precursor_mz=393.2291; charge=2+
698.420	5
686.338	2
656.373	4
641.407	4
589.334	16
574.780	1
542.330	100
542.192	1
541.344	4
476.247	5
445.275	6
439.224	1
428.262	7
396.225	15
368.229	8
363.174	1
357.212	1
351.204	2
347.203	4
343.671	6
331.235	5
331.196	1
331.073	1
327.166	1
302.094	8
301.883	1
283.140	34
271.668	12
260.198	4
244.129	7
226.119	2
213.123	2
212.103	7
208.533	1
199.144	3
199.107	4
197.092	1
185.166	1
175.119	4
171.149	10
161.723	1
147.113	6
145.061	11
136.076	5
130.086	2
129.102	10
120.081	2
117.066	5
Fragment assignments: 147.113 y1, 260.198 y2, 331.235 y3, 445.275 y4, 542.330 y5, 271.668 y5(2+), 698.420 y7, 145.061 b2, 244.129 b3, 129.102 y1-H2O, 130.086 y1-NH3, 226.119 b3-H2O, 117.066 a2, 212.103 internal-PN, 283.140 internal-PNA, 396.225 internal-PNAI
Sequence: SGVPNAIK
Confidence: 99%
Modified residues: none
Formula: C34H60N10O11
Error: -0.8 ppm
Share of listed intensity explained: 67%
Bonds covered: 7 of 7
Protein match: Nicotinate phosphoribosyltransferase (BSQ49_02685, A0A3Q8C8T5)
Residues: 240-247
Organism: Liquorilactobacillus hordei
Neutral mass: 784.444 Da
Residues whose order the peaks leave open: none

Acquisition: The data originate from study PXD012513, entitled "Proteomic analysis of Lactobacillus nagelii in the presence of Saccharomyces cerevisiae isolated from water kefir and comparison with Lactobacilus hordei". Protease used: trypsin. Mass spectrometer: Q Exactive HF. Fragmentation method: HCD.